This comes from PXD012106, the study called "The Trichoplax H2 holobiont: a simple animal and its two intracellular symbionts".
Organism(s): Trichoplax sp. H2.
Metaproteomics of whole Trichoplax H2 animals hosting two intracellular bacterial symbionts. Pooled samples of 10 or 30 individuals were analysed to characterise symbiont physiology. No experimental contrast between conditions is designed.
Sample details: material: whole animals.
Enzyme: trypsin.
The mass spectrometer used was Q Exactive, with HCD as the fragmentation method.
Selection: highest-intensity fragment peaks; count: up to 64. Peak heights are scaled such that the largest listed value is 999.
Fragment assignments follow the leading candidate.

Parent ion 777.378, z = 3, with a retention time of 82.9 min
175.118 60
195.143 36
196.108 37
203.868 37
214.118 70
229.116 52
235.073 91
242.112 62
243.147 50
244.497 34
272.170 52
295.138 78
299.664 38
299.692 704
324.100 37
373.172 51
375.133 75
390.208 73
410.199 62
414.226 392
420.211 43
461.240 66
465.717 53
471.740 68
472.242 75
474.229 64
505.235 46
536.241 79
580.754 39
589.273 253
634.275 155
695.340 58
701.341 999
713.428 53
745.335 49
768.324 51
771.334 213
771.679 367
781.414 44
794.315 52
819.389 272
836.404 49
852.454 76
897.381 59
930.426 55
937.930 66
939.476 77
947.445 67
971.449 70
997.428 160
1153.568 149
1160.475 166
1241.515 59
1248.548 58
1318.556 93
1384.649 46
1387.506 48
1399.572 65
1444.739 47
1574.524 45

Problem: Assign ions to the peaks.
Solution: 175.118 y1 +R, 390.208 y3 +NT, 505.235 y4 +D, 634.275 y5 +E, 819.389 y7 +GK, 410.199 y7(2+), 947.445 y8 +Q, 474.229 y8(2+), 589.273 y10(2+) +TE, 937.930 y17(2+), 701.341 y19(3+) +AR, 229.116 b2 +LD, 781.414 b7, 852.454 b8 +A, 939.476 b9 +S, 1153.568 b11 +VD, 745.335 y6-NH3, 373.172 y6-NH3(2+), 930.426 y8-NH3, 465.717 y8-NH3(2+), 580.754 y10-NH3(2+), 461.240 b9-H2O(2+)

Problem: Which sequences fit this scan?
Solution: LDARPEVASVDTEQGKEDNTR (confidence 99%)